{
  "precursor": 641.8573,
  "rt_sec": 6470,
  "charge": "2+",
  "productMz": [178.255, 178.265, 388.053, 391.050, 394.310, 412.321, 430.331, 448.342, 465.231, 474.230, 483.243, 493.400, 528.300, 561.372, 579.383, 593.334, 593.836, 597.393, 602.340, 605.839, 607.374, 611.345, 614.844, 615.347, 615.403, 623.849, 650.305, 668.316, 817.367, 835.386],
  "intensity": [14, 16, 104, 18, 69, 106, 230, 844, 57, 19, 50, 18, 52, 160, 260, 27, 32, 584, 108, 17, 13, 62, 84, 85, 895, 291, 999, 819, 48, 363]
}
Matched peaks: none
Possible sequences: no peptide assigned
Measured neutral mass: 1281.700 Da

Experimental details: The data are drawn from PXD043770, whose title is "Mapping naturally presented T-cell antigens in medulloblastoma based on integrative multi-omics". Taxonomy: Homo sapiens. Sample conditions: material: brain tumor tissue; clinical group: medulloblastoma; extract: HLA class I immunoprecipitation (W6/32). Measurement was carried out with no protease digestion. The instrument in this experiment was Orbitrap Fusion Lumos; ions were fragmented by CID.